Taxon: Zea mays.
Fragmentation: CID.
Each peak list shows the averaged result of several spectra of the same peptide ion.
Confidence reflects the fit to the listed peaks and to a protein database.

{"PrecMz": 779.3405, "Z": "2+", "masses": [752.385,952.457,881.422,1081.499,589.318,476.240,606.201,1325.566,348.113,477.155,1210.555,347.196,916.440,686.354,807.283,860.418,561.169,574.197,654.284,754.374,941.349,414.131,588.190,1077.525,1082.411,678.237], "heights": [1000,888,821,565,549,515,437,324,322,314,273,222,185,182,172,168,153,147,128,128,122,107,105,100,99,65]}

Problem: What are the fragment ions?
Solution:
347.196: y3
348.113: b3
476.240: y4
477.155: b4
588.190: b5-H2O
589.318: y5
606.201: b5
654.284: y11-H2O²⁺
752.385: y6
881.422: y7
952.457: y8
1081.499: y9
1082.411: b9
1210.555: y10
1325.566: y11

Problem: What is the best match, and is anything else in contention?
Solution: TMDEEAEYLETAR (confident, 99%)

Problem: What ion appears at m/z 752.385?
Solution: m/z 752.385 = y6; the last 6 residues (YLETAR), charge 1+.

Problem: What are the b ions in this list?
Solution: b3, b4, b5 and b9.

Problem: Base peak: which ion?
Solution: The signal at m/z 752.385 is annotated y6: the last 6 residues (YLETAR), charge 1+.

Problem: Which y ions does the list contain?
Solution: y3, y4, y5, y6, y7, y8, y9, y10 and y11.